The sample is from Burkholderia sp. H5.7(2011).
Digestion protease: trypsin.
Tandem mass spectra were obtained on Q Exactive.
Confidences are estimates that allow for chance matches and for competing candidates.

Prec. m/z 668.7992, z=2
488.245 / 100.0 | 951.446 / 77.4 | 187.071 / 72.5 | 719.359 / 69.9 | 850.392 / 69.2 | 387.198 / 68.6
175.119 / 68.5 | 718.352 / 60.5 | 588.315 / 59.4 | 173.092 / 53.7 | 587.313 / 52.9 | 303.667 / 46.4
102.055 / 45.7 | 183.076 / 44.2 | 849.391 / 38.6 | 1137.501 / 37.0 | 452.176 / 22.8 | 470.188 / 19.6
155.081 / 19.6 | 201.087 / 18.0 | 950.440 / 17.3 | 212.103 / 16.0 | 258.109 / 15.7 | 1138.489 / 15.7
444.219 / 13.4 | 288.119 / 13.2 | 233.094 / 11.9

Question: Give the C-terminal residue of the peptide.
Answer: Arginine, i.e. R.

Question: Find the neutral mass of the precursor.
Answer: It comes to 1335.584 Da, via (m/z − 1.00728) × 2.

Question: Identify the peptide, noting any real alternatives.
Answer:
1) EAGETMMVTPDR: confident, 99%

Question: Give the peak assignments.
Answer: 102.055: a1, 173.092: a2, 175.119: y1, 183.076: b2-H2O, 187.071: internal-GE, 201.087: b2, 233.094: internal-TM, 258.109: b3, 288.119: internal-GET, 387.198: y3, 470.188: b5-H2O, 488.245: y4, 587.313: y5, 718.352: y6, 849.391: y7, 950.440: y8

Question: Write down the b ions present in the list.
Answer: b2 and b3.

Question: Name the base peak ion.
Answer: m/z 488.245 = y4; the last 4 residues (TPDR), charge 1+.

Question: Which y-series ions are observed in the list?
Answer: y1, y3, y4, y5, y6, y7 and y8.